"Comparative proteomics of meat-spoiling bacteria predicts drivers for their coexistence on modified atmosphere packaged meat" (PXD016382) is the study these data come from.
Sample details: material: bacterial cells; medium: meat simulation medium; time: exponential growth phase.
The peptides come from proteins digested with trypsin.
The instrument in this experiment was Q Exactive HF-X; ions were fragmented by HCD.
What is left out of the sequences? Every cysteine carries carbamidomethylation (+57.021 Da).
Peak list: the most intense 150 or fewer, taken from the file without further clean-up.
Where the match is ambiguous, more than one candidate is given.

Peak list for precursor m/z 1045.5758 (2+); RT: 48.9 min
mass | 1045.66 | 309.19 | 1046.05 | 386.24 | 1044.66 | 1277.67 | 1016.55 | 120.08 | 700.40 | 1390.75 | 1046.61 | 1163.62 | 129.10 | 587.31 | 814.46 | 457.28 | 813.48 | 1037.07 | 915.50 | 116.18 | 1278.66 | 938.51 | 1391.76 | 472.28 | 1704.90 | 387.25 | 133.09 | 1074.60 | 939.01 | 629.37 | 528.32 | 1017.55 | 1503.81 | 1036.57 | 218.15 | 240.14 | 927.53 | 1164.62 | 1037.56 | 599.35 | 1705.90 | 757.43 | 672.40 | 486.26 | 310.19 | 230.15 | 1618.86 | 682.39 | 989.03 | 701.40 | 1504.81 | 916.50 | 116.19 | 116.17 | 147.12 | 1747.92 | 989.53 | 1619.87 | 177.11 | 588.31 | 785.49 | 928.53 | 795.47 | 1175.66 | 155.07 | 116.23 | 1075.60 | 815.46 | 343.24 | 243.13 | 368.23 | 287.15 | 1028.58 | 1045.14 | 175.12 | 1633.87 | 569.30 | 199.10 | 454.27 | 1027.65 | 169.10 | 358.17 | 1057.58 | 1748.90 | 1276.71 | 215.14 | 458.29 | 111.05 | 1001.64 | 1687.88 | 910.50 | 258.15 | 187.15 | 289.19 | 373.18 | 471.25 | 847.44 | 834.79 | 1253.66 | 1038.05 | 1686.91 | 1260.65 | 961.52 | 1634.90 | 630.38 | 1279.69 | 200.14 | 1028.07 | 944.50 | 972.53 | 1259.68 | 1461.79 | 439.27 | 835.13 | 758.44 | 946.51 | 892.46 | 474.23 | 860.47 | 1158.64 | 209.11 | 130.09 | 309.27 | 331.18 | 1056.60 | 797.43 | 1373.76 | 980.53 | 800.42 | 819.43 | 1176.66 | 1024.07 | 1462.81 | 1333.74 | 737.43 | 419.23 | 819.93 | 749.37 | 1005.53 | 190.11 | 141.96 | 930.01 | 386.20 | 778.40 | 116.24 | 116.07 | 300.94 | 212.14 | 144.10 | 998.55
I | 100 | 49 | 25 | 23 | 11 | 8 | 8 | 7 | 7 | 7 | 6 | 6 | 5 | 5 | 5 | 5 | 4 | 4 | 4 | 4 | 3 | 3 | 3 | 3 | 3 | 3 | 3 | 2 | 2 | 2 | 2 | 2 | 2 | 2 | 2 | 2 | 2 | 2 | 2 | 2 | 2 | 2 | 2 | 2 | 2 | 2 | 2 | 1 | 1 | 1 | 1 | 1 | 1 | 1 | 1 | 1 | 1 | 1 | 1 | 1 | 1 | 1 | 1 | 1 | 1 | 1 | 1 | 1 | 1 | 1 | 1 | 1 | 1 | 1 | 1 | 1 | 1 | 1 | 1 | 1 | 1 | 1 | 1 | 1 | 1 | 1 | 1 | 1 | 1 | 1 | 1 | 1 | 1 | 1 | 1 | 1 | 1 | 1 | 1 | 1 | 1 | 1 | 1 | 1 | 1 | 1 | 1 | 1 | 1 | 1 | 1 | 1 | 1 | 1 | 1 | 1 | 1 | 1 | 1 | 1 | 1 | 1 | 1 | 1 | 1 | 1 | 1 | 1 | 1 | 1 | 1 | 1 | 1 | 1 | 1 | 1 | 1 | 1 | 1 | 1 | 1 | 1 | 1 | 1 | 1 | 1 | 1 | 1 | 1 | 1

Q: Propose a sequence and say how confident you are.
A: ITKEDILNFTTGGATAAPAAK
Conf.: probable, 95%
Runners-up: none

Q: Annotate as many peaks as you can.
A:
ion	m/z
imm(F)	120.08
y1-H2O	129.10
y1-NH3	130.09
y1	147.12
int AP	169.10
a2	187.15
y2-H2O	200.14
int TK-H2O	212.14
b2	215.14
y2	218.15
int TK	230.15
int AAP	240.14
int KE	258.15
y3	289.19
b3	343.24
int EDI	358.17
y4-H2O	368.23
int KED	373.18
y4	386.24
y4 M+1	387.25
b4-H2O	454.27
y5	457.28
y5 M+1	458.29
int EDIL	471.25
b4	472.28
int TKED	474.23
int KEDI	486.26
y6	528.32
b5-H2O	569.30
b5	587.31
b5 M+1	588.31
y7	629.37
y7 M+1	630.38
a6	672.40
b6-H2O	682.39
b6	700.40
b6 M+1	701.40
y9	757.43
y9 M+1	758.44
a7	785.49
b7-H2O	795.47
y10-NH3	797.43
b7	813.48
y10	814.46
y10 M+1	815.46
b8-NH3	910.50
y11	915.50
y11 M+1	916.50
b8	927.53
b8 M+1	928.53
y19^2	938.51
y19^2 M+1	939.01
b20^2	972.53
y20^2	989.03
y20^2 M+1	989.53
y12-H2O	998.55
y12	1016.55
y12 M+1	1017.55
prec-H2O^2	1036.57
prec-NH3^2	1037.07
prec-NH3^2 M+1	1037.56
a9	1046.61
b9-NH3	1057.58
b9	1074.60
b9 M+1	1075.60
y13	1163.62
y13 M+1	1164.62
b10	1175.66
b10 M+1	1176.66
y14-NH3	1260.65
y14	1277.67
y14 M+1	1278.66
y15	1390.75
y15 M+1	1391.76
b14	1461.79
y17	1618.86
y17 M+1	1619.87
b16	1633.87
b17-NH3	1687.88
b17	1704.90
b17 M+1	1705.90
y18	1747.92

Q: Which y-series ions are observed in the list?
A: y1, y2, y3, y4, y5, y6, y7, y9, y10, y11, y12, y13, y14, y15, y17, y18, y19 and y20.

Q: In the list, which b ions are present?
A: b2, b3, b4, b5, b6, b7, b8, b9, b10, b14, b16, b17 and b20.

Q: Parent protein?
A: Dihydrolipoamide acetyltransferase component of pyruvate dehydrogenase complex (CKN69_11240, A0A7Z8G3R1, Carnobacterium divergens), residues 264 to 284.